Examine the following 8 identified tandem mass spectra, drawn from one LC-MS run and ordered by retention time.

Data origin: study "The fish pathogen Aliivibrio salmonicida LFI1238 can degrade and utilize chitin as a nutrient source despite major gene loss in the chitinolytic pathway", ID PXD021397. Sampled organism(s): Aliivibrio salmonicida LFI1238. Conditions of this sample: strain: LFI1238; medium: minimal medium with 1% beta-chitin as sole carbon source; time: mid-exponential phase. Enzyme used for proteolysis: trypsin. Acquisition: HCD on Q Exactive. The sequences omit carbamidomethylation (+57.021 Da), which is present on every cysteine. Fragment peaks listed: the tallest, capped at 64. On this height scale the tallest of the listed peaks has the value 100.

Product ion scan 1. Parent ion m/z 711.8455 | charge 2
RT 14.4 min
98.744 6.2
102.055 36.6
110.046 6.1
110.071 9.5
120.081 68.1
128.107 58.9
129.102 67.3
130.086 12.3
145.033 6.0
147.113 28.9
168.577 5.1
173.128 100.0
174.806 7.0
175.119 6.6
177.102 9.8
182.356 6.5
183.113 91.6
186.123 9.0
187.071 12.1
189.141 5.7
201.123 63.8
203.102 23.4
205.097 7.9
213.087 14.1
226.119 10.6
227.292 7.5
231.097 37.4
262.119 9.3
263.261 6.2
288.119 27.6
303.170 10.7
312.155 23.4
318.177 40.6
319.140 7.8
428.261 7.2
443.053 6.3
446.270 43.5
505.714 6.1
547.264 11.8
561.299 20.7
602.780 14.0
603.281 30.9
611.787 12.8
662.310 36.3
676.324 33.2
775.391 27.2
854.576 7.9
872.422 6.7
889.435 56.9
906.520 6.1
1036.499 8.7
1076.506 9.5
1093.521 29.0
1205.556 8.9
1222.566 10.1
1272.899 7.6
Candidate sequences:
* VTEGFNVDDKGNK, 0.99
Mods: none | From protein: glycerophosphodiester phosphodiesterase (glpQ, B6EMY9) | Position in protein: 109-121
Assigned peaks: {"a2": 173.128, "b2-H2O": 183.113, "imm. F": 120.081, "y1-H2O": 129.102, "b2": 201.123, "y8": 889.435, "y4": 446.270, "y3": 318.177, "internal TE": 231.097, "imm. E": 102.055, "y12++": 662.310, "y6": 676.324, "y11-NH3++": 603.281, "y10": 1093.521, "y1": 147.113, "internal TEG": 288.119, "y7": 775.391, "internal TE-CO": 203.102, "b3-H2O": 312.155, "y5": 561.299, "internal TE-H2O": 213.087, "y11-H2O++": 602.780, "y11++": 611.787, "y1-NH3": 130.086, "internal EG": 187.071, "y10++": 547.264, "y11": 1222.566, "internal GF-CO": 177.102, "y10-NH3": 1076.506, "internal FN": 262.119, "internal KG": 186.123, "y9": 1036.499, "internal GF": 205.097, "internal GFN": 319.140, "y4-H2O": 428.261}

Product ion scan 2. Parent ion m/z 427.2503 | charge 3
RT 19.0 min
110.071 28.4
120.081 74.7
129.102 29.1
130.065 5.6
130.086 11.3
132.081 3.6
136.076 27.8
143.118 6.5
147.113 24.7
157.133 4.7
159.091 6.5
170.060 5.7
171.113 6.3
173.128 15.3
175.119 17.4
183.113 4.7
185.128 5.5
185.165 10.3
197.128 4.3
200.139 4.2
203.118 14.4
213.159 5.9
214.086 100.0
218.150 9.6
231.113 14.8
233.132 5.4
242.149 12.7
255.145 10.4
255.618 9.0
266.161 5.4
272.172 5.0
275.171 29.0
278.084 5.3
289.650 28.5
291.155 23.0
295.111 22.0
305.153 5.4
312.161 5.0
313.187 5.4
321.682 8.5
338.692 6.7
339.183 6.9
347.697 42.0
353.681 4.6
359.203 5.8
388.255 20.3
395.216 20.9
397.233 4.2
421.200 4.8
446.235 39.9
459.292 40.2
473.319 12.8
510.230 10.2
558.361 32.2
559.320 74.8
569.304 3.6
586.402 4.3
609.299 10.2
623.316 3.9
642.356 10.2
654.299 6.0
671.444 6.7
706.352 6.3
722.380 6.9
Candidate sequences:
* HKEDVLVALGAK, 0.99
Mods: none | From protein: Multidrug DMT transporter permease (VSAL_I0676, B6EGE5) | Position in protein: 64-75
Assigned peaks: {"y5": 459.292, "y6": 558.361, "y1-H2O": 129.102, "y3": 275.171, "imm. H": 110.071, "y1": 147.113, "y4": 388.255, "internal ALG": 242.149, "y1-NH3": 130.086, "b5": 609.299, "b4": 510.230, "y2": 218.150, "b4++": 255.618, "b6": 722.380, "y7": 671.444, "internal ALGA": 313.187, "b2": 266.161, "b5++": 305.153, "y2-H2O": 200.139}
Likely interfering peptide: FM[Oxidation]ISSPR/2 at m/z 427.22, with y1 175.119, y2 272.172, b2 295.111, y3 359.203, y4 446.235, y5 559.320, y6 706.352

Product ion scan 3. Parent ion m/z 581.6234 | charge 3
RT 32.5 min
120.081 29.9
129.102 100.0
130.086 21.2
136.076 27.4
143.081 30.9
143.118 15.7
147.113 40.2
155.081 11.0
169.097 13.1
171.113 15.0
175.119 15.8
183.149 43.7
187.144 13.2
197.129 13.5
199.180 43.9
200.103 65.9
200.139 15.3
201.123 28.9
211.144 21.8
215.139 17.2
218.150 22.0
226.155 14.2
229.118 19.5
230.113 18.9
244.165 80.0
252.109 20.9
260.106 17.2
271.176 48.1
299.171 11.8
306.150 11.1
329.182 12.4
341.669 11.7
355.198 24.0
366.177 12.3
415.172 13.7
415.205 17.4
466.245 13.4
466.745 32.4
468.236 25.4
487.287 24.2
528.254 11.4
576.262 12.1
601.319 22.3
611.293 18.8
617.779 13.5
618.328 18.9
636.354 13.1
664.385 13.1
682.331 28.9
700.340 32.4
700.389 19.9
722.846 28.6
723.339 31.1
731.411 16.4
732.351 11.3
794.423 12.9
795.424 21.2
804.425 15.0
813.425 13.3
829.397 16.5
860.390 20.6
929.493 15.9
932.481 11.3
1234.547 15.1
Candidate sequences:
* AAGVPLSTWHFGGDEAK, 0.99
Mods: none | From protein: beta-N-acetylhexosaminidase (chb, B6EQ37) | Position in protein: 519-535
Assigned peaks: {"y1-H2O": 129.102, "b3": 200.103, "a4": 271.176, "y1": 147.113, "b2": 143.081, "imm. F": 120.081, "y2-NH3": 201.123, "y13++": 722.846, "y2": 218.150, "y1-NH3": 130.086, "y8": 860.390, "y2-H2O": 200.139, "y11": 1234.547, "y11++": 617.779, "y3-H2O": 329.182, "y6": 576.262, "b4": 299.171}

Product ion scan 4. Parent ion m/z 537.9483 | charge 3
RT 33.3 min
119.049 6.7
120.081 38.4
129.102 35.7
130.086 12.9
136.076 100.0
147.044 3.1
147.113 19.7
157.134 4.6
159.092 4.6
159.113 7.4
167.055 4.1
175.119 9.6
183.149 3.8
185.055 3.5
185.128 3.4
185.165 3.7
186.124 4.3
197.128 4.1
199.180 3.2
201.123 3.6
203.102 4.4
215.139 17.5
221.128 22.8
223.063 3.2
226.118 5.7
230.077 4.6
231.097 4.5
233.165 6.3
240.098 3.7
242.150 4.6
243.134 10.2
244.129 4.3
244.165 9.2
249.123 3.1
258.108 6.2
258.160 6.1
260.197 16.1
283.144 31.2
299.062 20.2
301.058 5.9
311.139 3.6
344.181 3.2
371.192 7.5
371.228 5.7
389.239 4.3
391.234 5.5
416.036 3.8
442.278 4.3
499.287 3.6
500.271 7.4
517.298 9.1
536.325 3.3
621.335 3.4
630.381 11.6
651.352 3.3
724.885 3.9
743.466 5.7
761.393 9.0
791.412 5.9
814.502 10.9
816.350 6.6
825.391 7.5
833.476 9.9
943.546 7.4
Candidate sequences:
* YFDDKEALIQEIK, 0.99
Mods: none | From protein: HTH-type transcriptional regulator, TetR family (VSAL_I0091, B6EP37) | Position in protein: 54-66
Assigned peaks: {"imm. Y": 136.076, "imm. F": 120.081, "y1-H2O": 129.102, "a2": 283.144, "y1": 147.113, "internal EI-CO": 215.139, "y2": 260.197, "y1-NH3": 130.086, "y5": 630.381, "y7": 814.502, "internal EI": 243.134, "y4": 517.298, "internal IQE": 371.192, "y8": 943.546, "y4-NH3": 500.271, "internal QE": 258.108, "y3-H2O": 371.228, "y6": 743.466, "internal AL-CO": 157.134, "internal IQ": 242.150, "internal DK": 244.129, "y3": 389.239, "y12++": 724.885, "internal QE-H2O": 240.098, "y4-H2O": 499.287, "b2": 311.139, "internal AL": 185.128, "y11++": 651.352, "y9++": 536.325}

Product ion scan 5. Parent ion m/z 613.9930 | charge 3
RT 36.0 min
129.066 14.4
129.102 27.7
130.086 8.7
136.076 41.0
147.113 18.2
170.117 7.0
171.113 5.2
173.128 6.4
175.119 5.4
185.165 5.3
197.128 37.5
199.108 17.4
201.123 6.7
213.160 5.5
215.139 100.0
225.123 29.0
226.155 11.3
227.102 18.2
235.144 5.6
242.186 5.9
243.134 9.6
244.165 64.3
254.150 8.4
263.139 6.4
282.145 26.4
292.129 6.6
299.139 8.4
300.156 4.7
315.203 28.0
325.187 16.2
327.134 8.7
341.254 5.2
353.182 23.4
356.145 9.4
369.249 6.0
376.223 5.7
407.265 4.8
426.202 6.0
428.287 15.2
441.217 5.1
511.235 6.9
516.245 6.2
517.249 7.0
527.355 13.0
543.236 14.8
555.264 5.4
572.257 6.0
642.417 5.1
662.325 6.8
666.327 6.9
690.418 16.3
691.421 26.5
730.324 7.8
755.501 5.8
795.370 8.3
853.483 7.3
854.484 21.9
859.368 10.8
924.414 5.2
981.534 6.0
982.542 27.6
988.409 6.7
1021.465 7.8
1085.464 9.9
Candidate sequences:
* IKVLSITPEESAMFM[Oxidation]K, 0.85
* IKVLSITPEESAM[Oxidation]FMK, 0.05
Same sequence; the site is what is uncertain.
Mods: oxidation on M15 | From protein: Immunogenic protein (VSAL_I1229, B6EJP9) | Position in protein: 204-219
Assigned peaks, taking the likeliest candidate: {"y1-H2O": 129.102, "y1": 147.113, "y9++": 543.236, "y7": 859.368, "y9": 1085.464, "y1-NH3": 130.086, "y7-CH4SO": 795.370, "y9-CH4SO": 1021.465, "y6": 730.324, "y9-CH4SO++": 511.235, "y6-CH4SO": 666.327, "y8": 988.409, "y4": 572.257, "b7-H2O++": 369.249, "b2": 242.186, "b7": 755.501, "y8-CH4SO": 924.414, "b3": 341.254, "y3": 441.217}

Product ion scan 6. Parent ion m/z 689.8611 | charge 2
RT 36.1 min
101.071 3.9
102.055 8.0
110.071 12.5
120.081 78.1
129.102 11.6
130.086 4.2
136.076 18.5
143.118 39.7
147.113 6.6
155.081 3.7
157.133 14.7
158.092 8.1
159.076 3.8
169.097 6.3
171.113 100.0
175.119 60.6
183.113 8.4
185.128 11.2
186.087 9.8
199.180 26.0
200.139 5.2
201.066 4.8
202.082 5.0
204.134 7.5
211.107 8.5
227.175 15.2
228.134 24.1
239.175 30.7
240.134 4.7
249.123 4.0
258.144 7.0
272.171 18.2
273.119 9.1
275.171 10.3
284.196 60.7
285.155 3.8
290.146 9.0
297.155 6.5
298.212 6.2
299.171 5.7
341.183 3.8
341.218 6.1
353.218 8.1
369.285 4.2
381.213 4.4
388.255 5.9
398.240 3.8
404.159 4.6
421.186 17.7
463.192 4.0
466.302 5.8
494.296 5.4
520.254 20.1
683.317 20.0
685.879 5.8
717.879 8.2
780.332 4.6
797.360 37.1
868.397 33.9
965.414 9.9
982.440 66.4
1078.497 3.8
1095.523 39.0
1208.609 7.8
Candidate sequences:
* VAILNANYVMDR, 0.99
Mods: none | From protein: Glycine dehydrogenase (decarboxylating) (gcvP, B6ES35) | Position in protein: 778-789
Assigned peaks: {"b2": 171.113, "y8": 982.440, "b3": 284.196, "y1": 175.119, "a2": 143.118, "y9": 1095.523, "y6": 797.360, "y7": 868.397, "internal IL-CO": 199.180, "internal LN": 228.134, "y4": 520.254, "y5": 683.317, "imm. Y": 136.076, "y3": 421.186, "internal IL": 227.175, "internal AI-CO": 157.133, "internal AI": 185.128, "y8-NH3": 965.414, "internal NA": 186.087, "y2-NH3": 273.119, "y2": 290.146, "y1-NH3": 158.092, "y10": 1208.609, "internal AIL": 298.212, "internal ILN": 341.218, "internal LNA": 299.171, "b5-NH3": 494.296, "internal LN-CO": 200.139, "y6-NH3": 780.332, "y3-NH3": 404.159, "internal NANY": 463.192, "y9-NH3": 1078.497}

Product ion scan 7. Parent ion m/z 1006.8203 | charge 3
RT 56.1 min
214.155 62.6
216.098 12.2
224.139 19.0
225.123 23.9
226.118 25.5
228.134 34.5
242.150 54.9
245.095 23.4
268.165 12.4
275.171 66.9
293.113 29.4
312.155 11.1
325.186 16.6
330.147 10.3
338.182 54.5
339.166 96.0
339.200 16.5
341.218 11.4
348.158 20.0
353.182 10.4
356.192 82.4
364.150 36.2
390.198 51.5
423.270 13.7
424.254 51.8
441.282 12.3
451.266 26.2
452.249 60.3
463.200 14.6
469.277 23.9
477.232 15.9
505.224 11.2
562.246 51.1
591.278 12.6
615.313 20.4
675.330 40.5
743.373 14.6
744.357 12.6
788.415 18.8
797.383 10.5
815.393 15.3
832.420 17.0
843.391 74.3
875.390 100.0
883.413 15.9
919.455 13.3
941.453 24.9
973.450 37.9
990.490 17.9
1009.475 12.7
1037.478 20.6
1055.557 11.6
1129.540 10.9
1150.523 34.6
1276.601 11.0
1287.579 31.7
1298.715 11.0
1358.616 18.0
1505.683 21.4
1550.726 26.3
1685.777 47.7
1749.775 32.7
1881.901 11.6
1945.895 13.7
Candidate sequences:
* QINIYEALGAPVPM[Oxidation]FAHCAMILGDDGAK, 0.99
Mods: oxidation on M14 | From protein: Glutamate--tRNA ligase (gltX, B6EJQ3) | Position in protein: 213-240
Assigned peaks: {"y16++": 875.390, "b3-NH3": 339.166, "b3": 356.192, "y16-CH4SO++": 843.391, "y3": 275.171, "a2": 214.155, "b4-NH3": 452.249, "b2": 242.150, "b3-H2O": 338.182, "y4": 390.198, "y6": 562.246, "y16-CH4SO": 1685.777, "y7": 675.330, "y18++": 973.450, "internal YEA": 364.150, "y11": 1150.523, "internal IN": 228.134, "y16": 1749.775, "y12": 1287.579, "internal YE": 293.113, "b4-H2O": 451.266, "internal GAP": 226.118, "y18-CH4SO++": 941.453, "b4": 469.277, "b2-NH3": 225.123, "internal PM[Oxidation]": 245.095, "y14": 1505.683, "y20++": 1037.478, "b5-NH3": 615.313, "b2-H2O": 224.139, "y8": 788.415, "y13": 1358.616, "y10": 990.490, "b7": 832.420, "internal GAPV": 325.186, "internal LGAP": 339.200, "internal IYEA": 477.232, "b7-NH3": 815.393, "internal PM[Oxidation]FA": 463.200, "b6-H2O": 743.373, "y18": 1945.895, "y9": 919.455, "b6-NH3": 744.357, "internal APV": 268.165, "a4": 441.282, "b10-H2O": 1055.557, "y18-CH4SO": 1881.901, "internal INI": 341.218, "y5": 505.224, "y22++": 1129.540}

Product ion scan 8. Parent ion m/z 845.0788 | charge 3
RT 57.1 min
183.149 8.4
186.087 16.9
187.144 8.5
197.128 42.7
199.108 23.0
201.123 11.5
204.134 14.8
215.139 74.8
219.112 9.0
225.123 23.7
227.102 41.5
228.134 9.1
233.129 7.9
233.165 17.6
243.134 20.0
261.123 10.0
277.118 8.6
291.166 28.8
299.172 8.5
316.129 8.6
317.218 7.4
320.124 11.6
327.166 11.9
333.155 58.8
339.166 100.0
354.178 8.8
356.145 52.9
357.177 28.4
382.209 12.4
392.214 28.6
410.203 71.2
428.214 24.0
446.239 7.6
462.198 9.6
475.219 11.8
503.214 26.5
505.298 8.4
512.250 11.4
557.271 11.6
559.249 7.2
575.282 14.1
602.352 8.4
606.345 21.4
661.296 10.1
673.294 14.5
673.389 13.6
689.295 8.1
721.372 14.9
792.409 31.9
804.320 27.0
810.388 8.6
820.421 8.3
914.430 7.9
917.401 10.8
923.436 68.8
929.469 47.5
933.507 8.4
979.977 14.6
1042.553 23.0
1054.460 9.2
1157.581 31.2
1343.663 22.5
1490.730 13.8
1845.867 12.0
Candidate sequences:
* EINAFIPEEFWDIHADTLTSGK, 0.99
Mods: none | From protein: DNA topoisomerase 1 (topA, B6EJI6) | Position in protein: 216-237
Assigned peaks: {"b3-H2O": 339.166, "a2": 215.139, "b4-H2O": 410.203, "y16++": 923.436, "internal NAF": 333.155, "internal PEE": 356.145, "y9": 929.469, "internal PE": 227.102, "y8": 792.409, "y11": 1157.581, "y3": 291.166, "y4": 392.214, "b3": 357.177, "internal PEEFWD": 804.320, "internal PEEF": 503.214, "b4": 428.214, "b2-H2O": 225.123, "internal PE-CO": 199.108, "y10": 1042.553, "y12": 1343.663, "y6": 606.345, "b2": 243.134, "internal NA": 186.087, "y7": 721.372, "y2": 204.134, "y17++": 979.977, "b5": 575.282, "y13": 1490.730, "y16": 1845.867, "b5-H2O": 557.271, "internal IN": 228.134, "internal AF": 219.112, "internal EF": 277.118, "y14++": 810.388, "internal INA": 299.172, "y5": 505.298, "internal PEEFW": 689.295, "y16-H2O++": 914.430, "internal INAF": 446.239}